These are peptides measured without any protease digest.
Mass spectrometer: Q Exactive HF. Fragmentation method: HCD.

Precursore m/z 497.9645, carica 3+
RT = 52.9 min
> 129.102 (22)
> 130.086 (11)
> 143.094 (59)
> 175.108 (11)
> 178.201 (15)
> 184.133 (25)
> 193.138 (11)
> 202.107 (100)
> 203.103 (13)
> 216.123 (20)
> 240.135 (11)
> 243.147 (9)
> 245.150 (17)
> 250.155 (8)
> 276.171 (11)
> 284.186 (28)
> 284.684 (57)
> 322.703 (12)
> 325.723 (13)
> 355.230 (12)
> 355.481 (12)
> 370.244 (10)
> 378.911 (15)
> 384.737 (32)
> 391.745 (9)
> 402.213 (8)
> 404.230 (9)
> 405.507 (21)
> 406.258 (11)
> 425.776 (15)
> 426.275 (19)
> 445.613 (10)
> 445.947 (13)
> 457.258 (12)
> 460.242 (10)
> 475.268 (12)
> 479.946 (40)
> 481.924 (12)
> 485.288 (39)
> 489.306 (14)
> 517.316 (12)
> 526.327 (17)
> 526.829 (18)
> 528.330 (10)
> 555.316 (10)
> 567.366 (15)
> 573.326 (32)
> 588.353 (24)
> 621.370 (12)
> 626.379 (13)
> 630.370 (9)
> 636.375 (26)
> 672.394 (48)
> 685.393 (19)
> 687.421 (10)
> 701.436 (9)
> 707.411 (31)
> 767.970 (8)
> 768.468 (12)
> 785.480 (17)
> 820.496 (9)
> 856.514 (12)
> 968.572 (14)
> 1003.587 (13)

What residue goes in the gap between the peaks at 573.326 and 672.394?
Here the gap is 99.068, a match for valine (V) with its residue mass of 99.068.

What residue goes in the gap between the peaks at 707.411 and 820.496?
The distance between the peaks is 113.085, which fits the residue mass of leucine or isoleucine (L/I), 113.084.

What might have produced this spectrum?
TTEKIVLAFKQIT
Confidence in the match: 99%

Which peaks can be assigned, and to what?
489.306 y4
636.375 y5
707.411 y6
820.496 y7
203.103 b2
460.242 b4
573.326 b5
672.394 b6
785.480 b7
856.514 b8
1003.587 b9
630.370 b11^2+
555.316 b5-H2O
621.370 b11-H2O^2+
175.108 a2
370.244 KQI internal
404.230 FKQ internal
475.268 AFKQ internal
517.316 FKQI internal

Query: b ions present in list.
b2, b4, b5, b6, b7, b8, b9 and b11.